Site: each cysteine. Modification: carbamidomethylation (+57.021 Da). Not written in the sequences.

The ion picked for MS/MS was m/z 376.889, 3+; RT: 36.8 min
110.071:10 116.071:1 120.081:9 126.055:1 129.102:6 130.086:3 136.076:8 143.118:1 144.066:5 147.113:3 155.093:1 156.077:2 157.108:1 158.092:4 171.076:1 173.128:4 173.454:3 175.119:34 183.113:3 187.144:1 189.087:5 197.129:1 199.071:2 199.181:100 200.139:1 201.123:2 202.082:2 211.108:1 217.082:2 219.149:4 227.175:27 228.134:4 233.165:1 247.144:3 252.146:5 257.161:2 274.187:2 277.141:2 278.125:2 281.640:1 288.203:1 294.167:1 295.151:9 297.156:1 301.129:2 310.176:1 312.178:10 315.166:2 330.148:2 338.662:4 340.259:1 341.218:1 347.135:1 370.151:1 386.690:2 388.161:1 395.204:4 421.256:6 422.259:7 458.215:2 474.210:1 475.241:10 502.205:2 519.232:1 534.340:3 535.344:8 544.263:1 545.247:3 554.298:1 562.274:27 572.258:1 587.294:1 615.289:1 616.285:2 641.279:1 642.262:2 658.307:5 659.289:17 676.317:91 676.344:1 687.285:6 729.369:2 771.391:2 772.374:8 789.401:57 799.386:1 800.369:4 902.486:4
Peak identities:
175.119  y1
312.178  y2
475.241  y3
562.274  y4
281.640  y4²⁺
676.317  y5
338.662  y5²⁺
789.401  y6
395.204  y6²⁺
902.486  y7
227.175  b2
340.259  b3
157.108  y1-H2O
158.092  y1-NH3
294.167  y2-H2O
295.151  y2-NH3
458.215  y3-NH3
544.263  y4-H2O
545.247  y4-NH3
658.307  y5-H2O
659.289  y5-NH3
330.148  y5-NH3²⁺
771.391  y6-H2O
772.374  y6-NH3
386.690  y6-NH3²⁺
199.181  a2
200.139  int IN-CO
202.082  int NS
228.134  int IN
297.156  int INS-H2O
301.129  int YH
315.166  int INS
341.218  int IIN
370.151  int SYH-H2O
388.161  int SYH
502.205  int NSYH
110.071  H immonium
136.076  Y immonium
Matches:
* ILIINSYHR (99%)
Modifications: none
Chemical formula: C52H85N15O13
Monoisotopic mass: 1127.6451 Da
Matched intensity: 78%
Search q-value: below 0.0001
Measured neutral mass: 1127.645 Da

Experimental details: The study covers Sulfurospirillum multivorans and Sulfurospirillum cavolei NBRC 109482. Sample conditions: material: cells; extract: crude extract, short SDS gel cleanup. For digestion, trypsin was used. The spectra come from Orbitrap Fusion, and fragmentation was by HCD.